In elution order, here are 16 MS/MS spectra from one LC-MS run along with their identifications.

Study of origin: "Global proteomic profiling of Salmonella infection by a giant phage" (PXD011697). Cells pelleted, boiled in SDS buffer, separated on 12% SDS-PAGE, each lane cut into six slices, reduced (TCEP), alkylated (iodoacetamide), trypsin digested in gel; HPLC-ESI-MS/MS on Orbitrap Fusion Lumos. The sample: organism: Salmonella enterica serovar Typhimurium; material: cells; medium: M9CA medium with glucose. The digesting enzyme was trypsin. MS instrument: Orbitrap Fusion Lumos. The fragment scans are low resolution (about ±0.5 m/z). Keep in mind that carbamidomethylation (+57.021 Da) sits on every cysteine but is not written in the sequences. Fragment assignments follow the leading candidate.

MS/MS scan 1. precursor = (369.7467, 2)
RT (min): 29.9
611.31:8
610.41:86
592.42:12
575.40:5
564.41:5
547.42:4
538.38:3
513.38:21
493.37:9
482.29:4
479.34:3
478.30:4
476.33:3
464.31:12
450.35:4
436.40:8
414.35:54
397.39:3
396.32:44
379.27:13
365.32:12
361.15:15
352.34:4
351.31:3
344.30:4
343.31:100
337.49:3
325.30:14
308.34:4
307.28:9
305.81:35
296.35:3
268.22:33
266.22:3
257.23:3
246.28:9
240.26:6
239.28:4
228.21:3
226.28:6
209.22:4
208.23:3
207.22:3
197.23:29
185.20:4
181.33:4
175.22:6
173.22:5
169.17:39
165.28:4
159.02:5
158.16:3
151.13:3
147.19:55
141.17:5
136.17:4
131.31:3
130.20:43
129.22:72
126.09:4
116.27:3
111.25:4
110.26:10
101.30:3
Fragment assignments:
- 129.22: y1-H2O
- 147.19: y1
- 209.22: b2-NH3
- 226.28: b2
- 228.21: y2-H2O
- 246.28: y2
- 305.81: y6²⁺
- 307.28: b3-H2O
- 325.30: b3
- 343.31: y3
- 361.15: p-H2O²⁺
- 379.27: b4-NH3
- 396.32: b4
- 414.35: y4
- 476.33: b5-NH3
- 493.37: b5
- 513.38: y5
- 575.40: b6-NH3
- 592.42: b6
- 610.41: y6
- 611.31: y6+i
Suggested sequence: KPVAPVK [0.99]

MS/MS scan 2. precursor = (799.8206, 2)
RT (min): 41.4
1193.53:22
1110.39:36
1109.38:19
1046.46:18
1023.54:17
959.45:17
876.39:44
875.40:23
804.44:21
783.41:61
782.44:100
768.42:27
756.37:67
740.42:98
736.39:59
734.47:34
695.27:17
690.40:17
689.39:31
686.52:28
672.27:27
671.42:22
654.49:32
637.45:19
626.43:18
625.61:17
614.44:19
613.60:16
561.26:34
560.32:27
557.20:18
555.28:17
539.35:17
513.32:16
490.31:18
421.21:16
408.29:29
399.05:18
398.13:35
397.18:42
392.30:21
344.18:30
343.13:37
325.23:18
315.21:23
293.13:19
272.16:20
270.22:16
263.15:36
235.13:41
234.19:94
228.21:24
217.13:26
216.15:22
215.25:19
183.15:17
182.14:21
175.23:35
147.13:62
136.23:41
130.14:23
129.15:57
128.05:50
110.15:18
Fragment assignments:
- 129.15: b2
- 136.23: immonium Y
- 147.13: y1
- 216.15: y2-H2O
- 217.13: y2-NH3
- 228.21: b3
- 234.19: y2
- 315.21: a4
- 325.23: b4-H2O
- 343.13: b4
- 397.18: y3
- 490.31: b5
- 555.28: y9²⁺
- 560.32: y4
- 671.42: y5-H2O
- 672.27: y5-NH3
- 686.52: y11²⁺
- 689.39: y5
- 690.40: y5+i
- 804.44: y6
- 875.40: y7
- 1109.38: y9
Suggested sequence: AGVDM(+15.99)SM(+15.99)ADEYYSK [0.95]

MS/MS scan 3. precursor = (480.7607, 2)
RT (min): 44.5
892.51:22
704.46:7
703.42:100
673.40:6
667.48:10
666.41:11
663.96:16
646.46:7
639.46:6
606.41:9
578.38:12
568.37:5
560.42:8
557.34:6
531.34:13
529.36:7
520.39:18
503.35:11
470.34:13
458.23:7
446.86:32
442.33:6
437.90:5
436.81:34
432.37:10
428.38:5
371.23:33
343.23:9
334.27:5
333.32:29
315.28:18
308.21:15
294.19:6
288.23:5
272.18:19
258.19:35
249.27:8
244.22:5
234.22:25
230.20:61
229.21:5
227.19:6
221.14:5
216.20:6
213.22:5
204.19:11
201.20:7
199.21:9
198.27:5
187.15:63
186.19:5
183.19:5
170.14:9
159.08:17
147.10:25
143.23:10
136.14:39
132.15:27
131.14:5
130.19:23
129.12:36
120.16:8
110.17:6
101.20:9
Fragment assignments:
- 129.12: y1-H2O
- 147.10: y1
- 159.08: immonium W
- 216.20: y2-H2O
- 230.20: a2
- 234.22: y2
- 258.19: b2
- 315.28: b3 or y3-H2O
- 333.32: y3
- 432.37: y4
- 529.36: b5
- 531.34: y5
- 646.46: y6
- 703.42: y7
- 704.46: y7+i
Suggested sequence: AWGDVVVSK [0.99]

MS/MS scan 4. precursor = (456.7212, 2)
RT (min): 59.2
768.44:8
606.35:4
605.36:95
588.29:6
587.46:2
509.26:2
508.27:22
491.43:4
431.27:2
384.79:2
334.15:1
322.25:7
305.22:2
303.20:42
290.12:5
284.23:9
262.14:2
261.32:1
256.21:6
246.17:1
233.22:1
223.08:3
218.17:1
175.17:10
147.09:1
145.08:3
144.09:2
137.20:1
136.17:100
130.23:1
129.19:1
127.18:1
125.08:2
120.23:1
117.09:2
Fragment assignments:
- 117.09: a2
- 136.17: immonium Y
- 145.08: b2
- 175.17: y1
- 290.12: b3-H2O
- 303.20: y4²⁺
- 322.25: y2
- 384.79: y5²⁺
- 491.43: y3-NH3
- 508.27: y3
- 509.26: y3+i
- 588.29: y4-NH3
- 605.36: y4
- 606.35: y4+i
- 768.44: y5
Suggested sequence: GSYPWFR [0.99]

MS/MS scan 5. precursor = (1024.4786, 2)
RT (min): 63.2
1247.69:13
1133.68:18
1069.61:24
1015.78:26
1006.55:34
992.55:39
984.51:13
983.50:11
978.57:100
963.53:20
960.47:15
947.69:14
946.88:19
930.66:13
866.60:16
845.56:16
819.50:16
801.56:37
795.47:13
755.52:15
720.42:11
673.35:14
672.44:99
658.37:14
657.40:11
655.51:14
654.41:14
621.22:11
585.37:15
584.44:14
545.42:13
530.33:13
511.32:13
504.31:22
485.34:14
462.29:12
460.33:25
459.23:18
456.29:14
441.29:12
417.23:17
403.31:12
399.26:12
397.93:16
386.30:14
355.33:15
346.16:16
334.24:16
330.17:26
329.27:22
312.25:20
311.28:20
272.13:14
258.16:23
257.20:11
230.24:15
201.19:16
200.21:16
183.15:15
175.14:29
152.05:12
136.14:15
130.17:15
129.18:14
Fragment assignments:
- 129.18: y1-H2O
- 130.17: y1-NH3
- 183.15: b2-H2O
- 201.19: b2
- 257.20: y2-H2O
- 258.16: y2-NH3
- 312.25: b3-H2O
- 330.17: b3
- 403.31: y3
- 441.29: b4-H2O
- 459.23: b4
- 504.31: y4
- 530.33: b5
- 654.41: y6-H2O
- 658.37: b6
- 672.44: y6
- 673.35: y6+i
- 795.47: y13²⁺
- 819.50: y7
- 1015.78: p-H2O²⁺
- 1133.68: y9
Suggested sequence: LSEEAQAWWQM(+15.99)PATQQK [0.99]

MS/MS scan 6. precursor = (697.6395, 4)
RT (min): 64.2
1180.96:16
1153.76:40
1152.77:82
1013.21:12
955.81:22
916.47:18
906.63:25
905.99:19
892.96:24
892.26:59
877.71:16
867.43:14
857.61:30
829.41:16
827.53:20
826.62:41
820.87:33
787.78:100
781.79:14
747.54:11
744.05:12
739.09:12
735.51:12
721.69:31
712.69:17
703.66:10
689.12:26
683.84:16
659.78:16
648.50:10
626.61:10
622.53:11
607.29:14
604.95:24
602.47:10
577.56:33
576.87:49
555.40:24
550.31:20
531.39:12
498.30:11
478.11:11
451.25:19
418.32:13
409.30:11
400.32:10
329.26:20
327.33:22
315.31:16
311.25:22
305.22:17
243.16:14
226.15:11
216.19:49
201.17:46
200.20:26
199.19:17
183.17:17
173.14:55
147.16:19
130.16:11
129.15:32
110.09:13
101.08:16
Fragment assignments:
- 110.09: immonium H
- 129.15: y1-H2O
- 147.16: y1
- 173.14: a2
- 183.17: b2-H2O
- 200.20: y2-H2O
- 201.17: b2
- 305.22: y3
- 311.25: b3-H2O
- 329.26: b3
- 400.32: y4-H2O or a4
- 418.32: y4
- 478.11: y9²⁺
- 531.39: y5
- 576.87: y11²⁺
- 626.61: y12²⁺ or b6
- 683.84: y13²⁺
- 721.69: y20³⁺
- 735.51: a7
- 747.54: y14²⁺
- 787.78: y22³⁺
- 820.87: y23³⁺
- 826.62: y8
- 827.53: y8+i
- 829.41: y15²⁺
- 867.43: b16²⁺
- 877.71: y16²⁺
- 892.26: y25³⁺
- 905.99: y17²⁺
- 955.81: y18²⁺
- 1013.21: y19²⁺
- 1152.77: y11
- 1153.76: y11+i
- 1180.96: y22²⁺
Suggested sequence: ISQVPTHDVGPYQNVPTKPVVILSAK [0.99]

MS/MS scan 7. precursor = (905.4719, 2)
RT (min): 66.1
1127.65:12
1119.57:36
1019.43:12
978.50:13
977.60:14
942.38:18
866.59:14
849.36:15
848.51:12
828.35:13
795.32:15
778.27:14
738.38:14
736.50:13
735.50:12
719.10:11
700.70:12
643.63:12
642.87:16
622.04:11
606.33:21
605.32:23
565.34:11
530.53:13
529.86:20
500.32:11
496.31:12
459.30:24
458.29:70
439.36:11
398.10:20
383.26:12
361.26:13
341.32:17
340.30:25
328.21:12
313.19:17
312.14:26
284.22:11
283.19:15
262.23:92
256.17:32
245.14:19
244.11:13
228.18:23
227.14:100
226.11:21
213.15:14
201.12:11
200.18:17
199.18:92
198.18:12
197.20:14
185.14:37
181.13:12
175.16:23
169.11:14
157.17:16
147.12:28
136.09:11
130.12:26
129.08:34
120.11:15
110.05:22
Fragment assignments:
- 110.05: immonium H
- 120.11: immonium F
- 129.08: y1-H2O
- 147.12: y1
- 199.18: a2
- 227.14: b2
- 244.11: y2-H2O
- 245.14: y2-NH3
- 262.23: y2
- 340.30: b3
- 361.26: y3
- 383.26: a4
- 458.29: y4
- 459.30: y4+i
- 565.34: b6-NH3
- 605.32: y5
- 848.51: b8
- 977.60: b9
Suggested sequence: LLLANGEHEVEFPVDK [0.99]

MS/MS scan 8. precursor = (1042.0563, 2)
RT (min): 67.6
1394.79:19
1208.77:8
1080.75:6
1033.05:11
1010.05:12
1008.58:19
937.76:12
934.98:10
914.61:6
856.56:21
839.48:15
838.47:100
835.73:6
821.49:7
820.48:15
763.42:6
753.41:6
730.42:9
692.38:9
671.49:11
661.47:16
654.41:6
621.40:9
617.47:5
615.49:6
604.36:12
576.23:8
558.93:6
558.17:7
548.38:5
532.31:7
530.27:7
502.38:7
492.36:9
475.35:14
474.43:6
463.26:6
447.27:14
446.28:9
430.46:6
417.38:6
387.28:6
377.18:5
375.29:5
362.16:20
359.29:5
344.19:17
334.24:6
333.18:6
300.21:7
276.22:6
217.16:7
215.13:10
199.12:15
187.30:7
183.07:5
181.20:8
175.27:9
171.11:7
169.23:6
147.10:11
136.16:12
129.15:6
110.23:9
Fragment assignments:
- 110.23: immonium H
- 129.15: y1-H2O
- 136.16: immonium Y
- 147.10: y1
- 187.30: a2
- 215.13: b2
- 446.28: y4
- 530.27: y5-NH3
- 548.38: a5
- 558.17: b5-H2O
- 576.23: b5
- 604.36: y6
- 661.47: a6
- 671.49: b6-H2O
- 820.48: y8-H2O
- 838.47: y8
- 839.48: y8+i
- 934.98: y18²⁺
- 1008.58: y10
- 1033.05: p-H2O²⁺
- 1208.77: y12
- 1394.79: y14
Suggested sequence: LTPTYLGESIAVPHGTVEAK [0.99]

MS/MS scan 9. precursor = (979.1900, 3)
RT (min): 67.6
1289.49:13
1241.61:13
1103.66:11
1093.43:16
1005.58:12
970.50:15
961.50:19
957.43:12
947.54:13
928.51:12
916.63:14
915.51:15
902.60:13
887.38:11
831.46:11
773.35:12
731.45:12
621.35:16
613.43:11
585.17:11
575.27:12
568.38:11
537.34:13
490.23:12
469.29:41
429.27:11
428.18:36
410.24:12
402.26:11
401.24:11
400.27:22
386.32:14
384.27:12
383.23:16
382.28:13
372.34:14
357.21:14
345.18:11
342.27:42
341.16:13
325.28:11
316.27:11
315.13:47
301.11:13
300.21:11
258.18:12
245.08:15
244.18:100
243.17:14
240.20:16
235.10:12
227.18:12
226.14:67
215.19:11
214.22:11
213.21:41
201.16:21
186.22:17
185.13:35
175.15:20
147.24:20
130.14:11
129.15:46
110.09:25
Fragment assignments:
- 110.09: immonium H
- 129.15: y1-H2O
- 147.24: y1
- 185.13: a2
- 213.21: b2
- 226.14: y2-H2O
- 244.18: y2
- 342.27: b3
- 372.34: y3
- 469.29: y4
- 568.38: y5
- 613.43: b6
- 621.35: y10²⁺
- 731.45: y6
- 1005.58: y8
- 1241.61: y10 or y21²⁺
Suggested sequence: VLEITGPHSYEQVLQHVHHYVPKPK [0.99]

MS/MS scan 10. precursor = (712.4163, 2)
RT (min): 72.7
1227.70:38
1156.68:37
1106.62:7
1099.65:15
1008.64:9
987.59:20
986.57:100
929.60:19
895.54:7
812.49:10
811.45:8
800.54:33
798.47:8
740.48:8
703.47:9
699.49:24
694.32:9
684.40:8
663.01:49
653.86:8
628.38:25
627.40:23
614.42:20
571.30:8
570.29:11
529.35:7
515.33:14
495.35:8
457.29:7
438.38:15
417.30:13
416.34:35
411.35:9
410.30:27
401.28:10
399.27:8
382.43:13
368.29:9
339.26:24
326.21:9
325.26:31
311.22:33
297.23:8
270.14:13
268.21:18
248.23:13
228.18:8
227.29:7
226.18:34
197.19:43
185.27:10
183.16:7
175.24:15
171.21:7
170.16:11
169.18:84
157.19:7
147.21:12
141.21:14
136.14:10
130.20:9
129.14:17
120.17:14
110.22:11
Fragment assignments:
- 157.19: y1-H2O
- 169.18: a2
- 175.24: y1
- 197.19: b2
- 268.21: b3
- 270.14: y2-H2O
- 297.23: a4
- 325.26: b4
- 399.27: y3-NH3
- 410.30: a5
- 416.34: y3
- 417.30: y3+i
- 438.38: b5
- 495.35: b6
- 515.33: y4
- 614.42: y12²⁺
- 628.38: y5
- 663.01: y13²⁺
- 699.49: y6
- 703.47: p-H2O²⁺
- 800.54: y7
- 929.60: y8
- 986.57: y9
- 987.59: y9+i
- 1008.64: b11
- 1099.65: y10
- 1156.68: y11
- 1227.70: y12
Suggested sequence: VPAGIGETAIVQIR [0.99]

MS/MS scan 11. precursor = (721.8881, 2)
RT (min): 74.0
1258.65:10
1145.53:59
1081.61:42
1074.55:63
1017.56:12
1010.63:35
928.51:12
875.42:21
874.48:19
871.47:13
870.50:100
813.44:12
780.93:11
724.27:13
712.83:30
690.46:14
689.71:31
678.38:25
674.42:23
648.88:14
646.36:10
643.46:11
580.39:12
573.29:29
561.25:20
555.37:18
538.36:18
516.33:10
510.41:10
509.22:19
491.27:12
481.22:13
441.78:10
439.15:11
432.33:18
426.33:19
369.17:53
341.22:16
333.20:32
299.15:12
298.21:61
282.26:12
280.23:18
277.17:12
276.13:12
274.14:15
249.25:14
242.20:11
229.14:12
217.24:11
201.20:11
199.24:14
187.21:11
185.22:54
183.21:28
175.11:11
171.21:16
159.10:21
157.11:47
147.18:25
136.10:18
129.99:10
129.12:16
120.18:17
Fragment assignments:
- 129.12: y1-H2O
- 147.18: y1
- 157.11: a2
- 159.10: immonium W
- 185.22: b2
- 280.23: b3-H2O
- 298.21: b3
- 333.20: y2
- 341.22: a4
- 369.17: b4
- 426.33: b5
- 432.33: y3
- 555.37: b6-H2O
- 561.25: y4
- 573.29: b6
- 674.42: y5
- 678.38: y12²⁺
- 712.83: p-H2O²⁺
- 870.50: y7
- 871.47: y7+i
- 1017.56: y8
- 1074.55: y9
- 1145.53: y10
- 1258.65: y11
Suggested sequence: SPIAGM(+15.99)PVLEVWK [0.99]

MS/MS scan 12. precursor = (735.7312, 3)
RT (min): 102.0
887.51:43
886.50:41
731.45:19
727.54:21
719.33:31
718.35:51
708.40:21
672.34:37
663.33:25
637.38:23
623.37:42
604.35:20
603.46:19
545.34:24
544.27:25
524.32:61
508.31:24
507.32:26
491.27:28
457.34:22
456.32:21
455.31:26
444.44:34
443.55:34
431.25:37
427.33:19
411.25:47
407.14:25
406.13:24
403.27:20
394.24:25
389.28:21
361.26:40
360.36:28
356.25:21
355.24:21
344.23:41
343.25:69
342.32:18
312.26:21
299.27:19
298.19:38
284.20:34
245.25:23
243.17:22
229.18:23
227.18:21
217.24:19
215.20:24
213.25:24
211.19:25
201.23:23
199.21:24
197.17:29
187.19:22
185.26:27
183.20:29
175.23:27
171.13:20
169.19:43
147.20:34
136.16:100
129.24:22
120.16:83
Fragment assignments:
- 120.16: immonium F
- 136.16: immonium Y
- 147.20: y1
- 343.25: y3
- 603.46: y5
- 663.33: b6
- 718.35: y6
- 886.50: y8
Suggested sequence: ATFDEVILPVYAPADFIPVK [0.90]

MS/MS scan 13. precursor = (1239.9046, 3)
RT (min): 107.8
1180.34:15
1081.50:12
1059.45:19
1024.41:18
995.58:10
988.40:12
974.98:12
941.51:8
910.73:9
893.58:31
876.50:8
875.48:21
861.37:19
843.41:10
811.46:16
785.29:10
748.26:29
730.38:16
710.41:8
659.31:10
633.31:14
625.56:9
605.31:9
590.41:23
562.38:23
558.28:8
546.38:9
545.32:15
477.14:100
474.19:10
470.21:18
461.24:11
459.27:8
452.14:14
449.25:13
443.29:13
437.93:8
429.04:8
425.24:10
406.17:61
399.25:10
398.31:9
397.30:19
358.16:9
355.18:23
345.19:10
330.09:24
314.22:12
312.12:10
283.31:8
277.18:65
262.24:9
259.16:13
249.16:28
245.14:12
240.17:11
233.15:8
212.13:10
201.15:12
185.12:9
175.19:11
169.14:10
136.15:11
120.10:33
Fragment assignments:
- 120.10: immonium F
- 136.15: immonium Y
- 175.19: y1
- 245.14: y2-NH3
- 249.16: a2
- 259.16: b2-H2O
- 262.24: y2
- 277.18: b2
- 399.25: y3
- 406.17: b3
- 449.25: a4
- 459.27: b4-H2O
- 477.14: b4
- 590.41: b5
- 659.31: y5
- 811.46: b8-H2O
- 875.48: y7
- 876.50: y7+i
- 893.58: y16²⁺
- 974.98: y17²⁺
- 988.40: y8
- 1024.41: y18²⁺
- 1059.45: y9 or b10
- 1081.50: y29³⁺
Suggested sequence: FEEAIPAADDYDLYGVYPAIDACVALSELM(+15.99)HSR [0.90]

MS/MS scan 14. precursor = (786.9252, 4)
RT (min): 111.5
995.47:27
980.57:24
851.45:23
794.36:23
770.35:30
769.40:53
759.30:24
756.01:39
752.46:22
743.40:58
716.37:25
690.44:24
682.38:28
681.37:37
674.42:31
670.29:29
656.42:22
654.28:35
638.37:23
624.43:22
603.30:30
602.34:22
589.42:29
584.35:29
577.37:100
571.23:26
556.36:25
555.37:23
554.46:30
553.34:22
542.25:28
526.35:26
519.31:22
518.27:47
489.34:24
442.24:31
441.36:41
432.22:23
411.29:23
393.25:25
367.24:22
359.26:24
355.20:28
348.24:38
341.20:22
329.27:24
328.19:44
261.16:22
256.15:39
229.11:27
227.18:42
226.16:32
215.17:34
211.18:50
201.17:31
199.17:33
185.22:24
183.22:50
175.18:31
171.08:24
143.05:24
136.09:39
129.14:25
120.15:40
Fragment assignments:
- 129.14: y1-H2O
- 136.09: immonium Y
- 201.17: a2
- 211.18: b2-H2O
- 229.11: b2
- 261.16: y2
- 328.19: b3
- 341.20: y6²⁺
- 348.24: y3
- 441.36: b4
- 518.27: y5
- 526.35: a5
- 554.46: b5
- 681.37: y6
- 794.36: y7
Suggested sequence: IDVLLYQNTIPILSENPEINALYGISNK [0.90]

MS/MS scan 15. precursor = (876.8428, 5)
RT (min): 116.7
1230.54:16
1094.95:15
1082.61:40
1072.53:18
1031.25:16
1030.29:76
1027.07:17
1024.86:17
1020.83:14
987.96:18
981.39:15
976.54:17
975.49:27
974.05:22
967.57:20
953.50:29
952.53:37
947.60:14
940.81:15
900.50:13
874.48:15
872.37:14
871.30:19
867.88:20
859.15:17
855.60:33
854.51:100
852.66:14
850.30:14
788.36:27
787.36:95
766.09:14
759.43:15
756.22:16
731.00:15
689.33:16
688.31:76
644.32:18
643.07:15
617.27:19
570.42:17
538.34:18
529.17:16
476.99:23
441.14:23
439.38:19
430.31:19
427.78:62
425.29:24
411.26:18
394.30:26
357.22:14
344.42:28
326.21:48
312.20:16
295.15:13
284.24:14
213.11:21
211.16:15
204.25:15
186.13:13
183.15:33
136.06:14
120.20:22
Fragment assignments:
- 136.06: immonium Y
- 186.13: y2-H2O
- 204.25: y2
- 357.22: b3
- 394.30: b7²⁺
- 427.78: y8²⁺
- 430.31: y4
- 617.27: b5
- 644.32: y6
- 688.31: b6
- 689.33: b6+i
- 759.43: a7
- 787.36: b7
- 788.36: b7+i
- 854.51: y8
- 855.60: y8+i
- 900.50: b8
- 967.57: y9
- 1030.29: b27³⁺
- 1072.53: b10
- 1082.61: y10
Suggested sequence: ERAPYAVIGDATEEQHLSLHDNHFDNQPIDLPLDVLLGK [0.90]

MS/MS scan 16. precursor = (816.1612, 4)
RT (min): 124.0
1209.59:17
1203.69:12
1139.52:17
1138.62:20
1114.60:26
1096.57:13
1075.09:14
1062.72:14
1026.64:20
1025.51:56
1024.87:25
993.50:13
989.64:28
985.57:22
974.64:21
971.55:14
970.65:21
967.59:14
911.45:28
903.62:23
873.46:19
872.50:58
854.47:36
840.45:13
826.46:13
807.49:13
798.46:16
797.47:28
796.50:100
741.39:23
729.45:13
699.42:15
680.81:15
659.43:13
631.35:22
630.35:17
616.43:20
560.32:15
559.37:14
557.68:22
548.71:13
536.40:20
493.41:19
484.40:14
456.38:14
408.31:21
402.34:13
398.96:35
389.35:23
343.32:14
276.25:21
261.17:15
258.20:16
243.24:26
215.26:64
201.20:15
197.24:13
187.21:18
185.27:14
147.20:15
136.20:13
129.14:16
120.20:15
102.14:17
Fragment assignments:
- 102.14: a1
- 120.20: immonium F
- 129.14: y1-H2O
- 136.20: immonium Y
- 147.20: y1
- 215.26: a2
- 243.24: b2
- 258.20: y2-H2O
- 276.25: y2
- 389.35: y3
- 398.96: y6²⁺
- 456.38: y7²⁺
- 493.41: b9²⁺
- 536.40: y4
- 616.43: a6
- 699.42: y5
- 741.39: b7-H2O
- 796.50: y6
- 797.47: y6+i
- 854.47: b8-H2O
- 872.50: b8
- 873.46: b8+i
- 911.45: y7
- 967.59: b9-H2O
- 970.65: b17²⁺
- 985.57: b9
- 989.64: y16²⁺
- 1025.51: y8
- 1026.64: y8+i
- 1062.72: b19²⁺
- 1096.57: b10-H2O
- 1114.60: b10
- 1138.62: y9
- 1139.52: y9+i
- 1209.59: y10
Suggested sequence: ELGTKDDLLEVAM(+15.99)ELEHIALNDPYFIEK [0.99]